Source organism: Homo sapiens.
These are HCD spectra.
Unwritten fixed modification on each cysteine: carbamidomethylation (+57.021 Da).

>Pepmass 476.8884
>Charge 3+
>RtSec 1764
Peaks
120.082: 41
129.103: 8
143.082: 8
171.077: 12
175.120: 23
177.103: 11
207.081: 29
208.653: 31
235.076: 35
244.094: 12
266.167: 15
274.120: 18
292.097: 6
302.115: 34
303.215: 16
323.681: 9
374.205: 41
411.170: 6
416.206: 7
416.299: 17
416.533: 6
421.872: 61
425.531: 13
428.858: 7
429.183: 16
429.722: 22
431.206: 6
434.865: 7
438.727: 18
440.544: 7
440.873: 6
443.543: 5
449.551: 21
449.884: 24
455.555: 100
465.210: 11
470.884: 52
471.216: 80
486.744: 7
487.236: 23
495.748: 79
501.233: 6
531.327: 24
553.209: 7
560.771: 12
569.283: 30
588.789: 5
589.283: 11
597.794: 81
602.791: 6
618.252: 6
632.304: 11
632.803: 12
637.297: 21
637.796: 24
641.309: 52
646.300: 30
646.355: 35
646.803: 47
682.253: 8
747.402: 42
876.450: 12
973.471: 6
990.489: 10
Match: M(+15.99)SGFNETDDLKR
Match confidence: 99%
Formula: C58H93N17O23S; Calculated monoisotopic mass: 1427.6351 Da; Error: +5.8 ppm; Matched intensity: 71%; Backbone bonds with an ion: 11 of 11; Precursor neutral mass: 1427.643 Da; Order not fixed by the main ion series: none
Peak assignments: 120.082: immonium F, 171.077: b2-64, 175.120: y1, 207.081: a2, 208.653: y3^2+, 235.076: b2, 244.094: int(NE), 266.167: y4^2+, 292.097: b3, 303.215: y2, 323.681: y5^2+, 374.205: y6^2+, 416.299: y3, 429.722: y7-18^2+, 438.727: y7^2+, 455.555: precursor-64^3+, 470.884: precursor-18^3+, 471.216: precursor-17^3+, 486.744: y8-18^2+, 487.236: y8-17^2+, 495.748: y8^2+, 531.327: y4, 553.209: b5, 560.771: y9-17^2+, 569.283: y9^2+, 588.789: y10-18^2+, 589.283: y10-17^2+, 597.794: y10^2+, 618.252: b6-64, 632.304: y11-18^2+, 632.803: y11-17^2+, 641.309: y11^2+, 646.355: y5, 682.253: b6, 747.402: y6, 876.450: y7, 973.471: y8-17, 990.489: y8